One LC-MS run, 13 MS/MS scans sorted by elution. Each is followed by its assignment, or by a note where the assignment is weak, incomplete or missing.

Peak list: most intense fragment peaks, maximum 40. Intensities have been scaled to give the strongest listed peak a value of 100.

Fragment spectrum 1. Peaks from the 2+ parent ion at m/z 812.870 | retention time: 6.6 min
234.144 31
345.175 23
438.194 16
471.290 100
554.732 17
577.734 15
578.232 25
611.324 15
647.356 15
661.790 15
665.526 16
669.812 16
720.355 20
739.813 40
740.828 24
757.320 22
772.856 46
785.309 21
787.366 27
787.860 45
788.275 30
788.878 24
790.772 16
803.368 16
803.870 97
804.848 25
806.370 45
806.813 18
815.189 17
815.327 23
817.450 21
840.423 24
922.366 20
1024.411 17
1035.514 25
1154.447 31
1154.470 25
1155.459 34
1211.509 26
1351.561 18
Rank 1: not identified
Neutral mass: 1623.725 Da

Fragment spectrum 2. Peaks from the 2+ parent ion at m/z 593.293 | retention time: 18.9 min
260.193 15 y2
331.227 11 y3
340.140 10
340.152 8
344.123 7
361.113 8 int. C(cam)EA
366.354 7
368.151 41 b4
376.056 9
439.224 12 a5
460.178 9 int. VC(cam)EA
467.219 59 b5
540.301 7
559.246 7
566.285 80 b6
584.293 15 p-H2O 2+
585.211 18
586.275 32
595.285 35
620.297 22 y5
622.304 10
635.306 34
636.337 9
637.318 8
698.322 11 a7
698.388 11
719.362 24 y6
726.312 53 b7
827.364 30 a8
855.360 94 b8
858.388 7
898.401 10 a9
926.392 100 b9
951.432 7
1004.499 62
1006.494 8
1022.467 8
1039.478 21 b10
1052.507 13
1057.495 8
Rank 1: QAGE(-h2o)VVC(cam)EAIK
Chance of being right: 15%
Also possible: QAGE(-h2o)VVC(cam)EALK, probability 15%
Leucine and isoleucine cannot be told apart here.
Neutral mass: 1184.571 Da

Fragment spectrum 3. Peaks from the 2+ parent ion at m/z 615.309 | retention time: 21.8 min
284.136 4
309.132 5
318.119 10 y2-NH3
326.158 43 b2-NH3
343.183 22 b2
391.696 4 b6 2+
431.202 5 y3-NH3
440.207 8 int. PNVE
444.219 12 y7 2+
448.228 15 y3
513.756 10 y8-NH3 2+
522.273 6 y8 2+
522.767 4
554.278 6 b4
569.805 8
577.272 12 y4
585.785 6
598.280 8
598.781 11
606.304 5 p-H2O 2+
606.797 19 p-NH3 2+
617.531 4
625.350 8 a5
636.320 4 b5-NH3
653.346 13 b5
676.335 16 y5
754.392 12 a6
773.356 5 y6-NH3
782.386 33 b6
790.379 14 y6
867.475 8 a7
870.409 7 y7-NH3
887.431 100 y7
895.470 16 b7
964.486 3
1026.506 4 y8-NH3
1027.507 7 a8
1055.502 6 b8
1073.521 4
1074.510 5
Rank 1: WRPNVELC(cam)R
Chance of being right: 99%
Explained intensity: 88%; Neutral mass: 1228.603 Da

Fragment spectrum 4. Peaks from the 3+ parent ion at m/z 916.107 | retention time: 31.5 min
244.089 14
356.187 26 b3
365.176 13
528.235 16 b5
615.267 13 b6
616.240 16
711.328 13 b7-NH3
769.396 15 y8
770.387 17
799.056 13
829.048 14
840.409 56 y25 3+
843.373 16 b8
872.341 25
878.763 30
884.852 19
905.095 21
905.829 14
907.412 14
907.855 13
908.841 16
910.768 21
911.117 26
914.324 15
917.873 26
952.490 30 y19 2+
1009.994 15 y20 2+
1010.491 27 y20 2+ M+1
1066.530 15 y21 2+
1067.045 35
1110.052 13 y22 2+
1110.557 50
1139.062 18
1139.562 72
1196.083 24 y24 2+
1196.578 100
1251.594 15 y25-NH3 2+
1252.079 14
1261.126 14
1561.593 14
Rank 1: NIQDGSLDLNAAESGVQHKPSAPQGGR
Chance of being right: 60%
Neutral mass: 2745.299 Da

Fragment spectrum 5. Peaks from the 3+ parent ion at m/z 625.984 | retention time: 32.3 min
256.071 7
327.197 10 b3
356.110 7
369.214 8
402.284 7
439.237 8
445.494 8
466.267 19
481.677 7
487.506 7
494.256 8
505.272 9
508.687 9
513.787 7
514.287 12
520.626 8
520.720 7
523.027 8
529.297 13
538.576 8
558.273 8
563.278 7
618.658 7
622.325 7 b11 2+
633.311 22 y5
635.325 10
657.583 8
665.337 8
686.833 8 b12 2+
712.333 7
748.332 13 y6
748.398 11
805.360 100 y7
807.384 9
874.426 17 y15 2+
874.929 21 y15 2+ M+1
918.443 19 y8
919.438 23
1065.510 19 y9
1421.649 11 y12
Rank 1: KPTKPMQFLGDEETVR
Chance of being right: 90%
Explained intensity: 48%; Neutral mass: 1874.930 Da

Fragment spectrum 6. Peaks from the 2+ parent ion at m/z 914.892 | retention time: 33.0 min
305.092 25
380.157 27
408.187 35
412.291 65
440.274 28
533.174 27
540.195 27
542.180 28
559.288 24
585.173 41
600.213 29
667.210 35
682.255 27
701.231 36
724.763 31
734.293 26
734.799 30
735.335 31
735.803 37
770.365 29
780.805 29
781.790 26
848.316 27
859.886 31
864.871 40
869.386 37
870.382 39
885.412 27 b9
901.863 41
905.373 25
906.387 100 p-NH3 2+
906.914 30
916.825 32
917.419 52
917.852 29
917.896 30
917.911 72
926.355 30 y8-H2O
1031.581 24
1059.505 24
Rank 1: VGLIGSC(cam)TN(-nh3)SSYEDMGR
Chance of being right: 30%
Neutral mass: 1827.769 Da

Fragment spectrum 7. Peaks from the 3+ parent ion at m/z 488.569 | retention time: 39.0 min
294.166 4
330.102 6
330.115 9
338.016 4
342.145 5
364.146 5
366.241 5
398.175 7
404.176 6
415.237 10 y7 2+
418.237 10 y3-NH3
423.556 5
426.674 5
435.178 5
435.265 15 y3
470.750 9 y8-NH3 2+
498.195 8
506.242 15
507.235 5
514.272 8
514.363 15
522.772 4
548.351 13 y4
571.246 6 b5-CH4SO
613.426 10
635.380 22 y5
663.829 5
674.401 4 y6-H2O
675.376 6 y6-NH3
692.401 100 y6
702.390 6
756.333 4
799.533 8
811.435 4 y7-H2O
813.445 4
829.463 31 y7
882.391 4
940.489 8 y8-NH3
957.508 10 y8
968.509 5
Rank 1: M(ox)MDLQHGSLFLR
Chance of being right: 60%
Also possible: MM(ox)DLQHGSLFLR, probability 40%
Same sequence; the site is what is uncertain.
Neutral mass: 1462.685 Da

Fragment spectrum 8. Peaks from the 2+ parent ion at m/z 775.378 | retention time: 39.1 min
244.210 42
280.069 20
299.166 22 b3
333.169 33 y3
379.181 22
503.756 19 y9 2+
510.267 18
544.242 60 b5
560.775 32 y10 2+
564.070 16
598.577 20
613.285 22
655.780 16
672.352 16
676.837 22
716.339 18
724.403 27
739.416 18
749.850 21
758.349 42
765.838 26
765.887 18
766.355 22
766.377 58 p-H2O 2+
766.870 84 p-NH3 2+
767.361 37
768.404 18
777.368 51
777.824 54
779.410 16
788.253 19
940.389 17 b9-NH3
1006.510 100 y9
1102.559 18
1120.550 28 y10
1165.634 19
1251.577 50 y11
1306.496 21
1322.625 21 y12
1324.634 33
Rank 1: QVAMNPTNTIFDAK
Chance of being right: 75%
Neutral mass: 1548.741 Da

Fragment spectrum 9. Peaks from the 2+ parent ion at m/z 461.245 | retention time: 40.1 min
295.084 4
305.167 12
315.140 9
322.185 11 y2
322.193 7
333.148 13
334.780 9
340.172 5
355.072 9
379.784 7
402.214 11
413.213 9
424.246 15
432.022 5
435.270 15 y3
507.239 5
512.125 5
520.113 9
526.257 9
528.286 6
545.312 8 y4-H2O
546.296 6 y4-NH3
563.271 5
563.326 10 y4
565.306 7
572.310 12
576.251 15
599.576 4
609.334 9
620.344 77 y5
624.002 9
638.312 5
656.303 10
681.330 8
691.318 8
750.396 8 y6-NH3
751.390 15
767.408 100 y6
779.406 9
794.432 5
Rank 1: GPFGQIFR
Chance of being right: 50%
Also possible: GPFGQLFR, probability 50%
Leucine and isoleucine cannot be told apart here.
Neutral mass: 920.475 Da

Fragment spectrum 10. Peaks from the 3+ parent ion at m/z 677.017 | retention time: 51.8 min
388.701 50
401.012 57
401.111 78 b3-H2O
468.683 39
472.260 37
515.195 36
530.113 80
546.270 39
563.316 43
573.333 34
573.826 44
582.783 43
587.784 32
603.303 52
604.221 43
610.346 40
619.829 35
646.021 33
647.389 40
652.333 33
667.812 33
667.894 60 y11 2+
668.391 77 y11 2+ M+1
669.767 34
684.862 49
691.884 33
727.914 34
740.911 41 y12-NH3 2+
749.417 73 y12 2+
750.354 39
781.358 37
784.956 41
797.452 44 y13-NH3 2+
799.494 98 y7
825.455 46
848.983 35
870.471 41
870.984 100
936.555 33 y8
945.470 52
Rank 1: EC(cam)ELYVQK(carb)HNIQALLK
Chance of being right: 35%
Neutral mass: 2028.029 Da

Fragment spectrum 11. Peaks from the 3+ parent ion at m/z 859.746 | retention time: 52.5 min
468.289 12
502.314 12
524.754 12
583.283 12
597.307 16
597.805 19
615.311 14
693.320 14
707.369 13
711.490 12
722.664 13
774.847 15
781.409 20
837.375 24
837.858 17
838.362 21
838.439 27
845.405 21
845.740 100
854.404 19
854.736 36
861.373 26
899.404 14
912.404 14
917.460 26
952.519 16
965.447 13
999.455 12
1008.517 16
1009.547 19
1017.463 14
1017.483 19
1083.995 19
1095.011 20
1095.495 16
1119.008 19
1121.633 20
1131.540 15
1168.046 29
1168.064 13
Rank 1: no peptide assigned
Neutral mass: 2576.216 Da

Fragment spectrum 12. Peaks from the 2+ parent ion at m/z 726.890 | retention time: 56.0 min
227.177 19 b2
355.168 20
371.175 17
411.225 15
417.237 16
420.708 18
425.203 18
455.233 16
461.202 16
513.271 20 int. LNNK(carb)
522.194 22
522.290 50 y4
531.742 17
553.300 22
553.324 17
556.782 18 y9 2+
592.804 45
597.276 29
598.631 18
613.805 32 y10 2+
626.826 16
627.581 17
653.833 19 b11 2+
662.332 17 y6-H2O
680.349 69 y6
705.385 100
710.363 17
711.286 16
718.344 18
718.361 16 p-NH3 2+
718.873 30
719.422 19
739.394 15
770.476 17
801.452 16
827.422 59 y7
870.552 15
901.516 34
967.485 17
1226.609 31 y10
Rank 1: LLNNK(carb)FASFIDK
Chance of being right: 85%
Explained intensity: 35%; Neutral mass: 1451.765 Da

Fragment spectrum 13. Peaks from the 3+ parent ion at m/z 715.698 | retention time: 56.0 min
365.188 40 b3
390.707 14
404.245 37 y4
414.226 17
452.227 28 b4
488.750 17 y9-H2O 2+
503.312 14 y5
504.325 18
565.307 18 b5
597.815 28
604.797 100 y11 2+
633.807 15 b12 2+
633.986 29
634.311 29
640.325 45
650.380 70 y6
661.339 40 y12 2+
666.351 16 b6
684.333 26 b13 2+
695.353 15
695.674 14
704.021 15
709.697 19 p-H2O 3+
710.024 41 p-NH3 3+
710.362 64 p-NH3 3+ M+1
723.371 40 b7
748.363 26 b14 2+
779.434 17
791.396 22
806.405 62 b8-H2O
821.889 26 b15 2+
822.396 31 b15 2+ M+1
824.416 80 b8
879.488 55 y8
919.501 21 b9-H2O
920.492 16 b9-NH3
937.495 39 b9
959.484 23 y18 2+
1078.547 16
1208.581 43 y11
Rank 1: NLHSITGTLMT(-h2o)DTQFVSAVK
Chance of being right: 50%
Also possible: NLHSITGTLMTD(-h2o)TQFVSAVK, probability 40%
Same sequence; the site is what is uncertain.
Neutral mass: 2144.072 Da

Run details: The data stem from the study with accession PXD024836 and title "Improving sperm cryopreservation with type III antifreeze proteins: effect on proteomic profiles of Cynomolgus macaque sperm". For digestion, trypsin was used. The mass spectrometer used for acquisition was timsTOF Pro.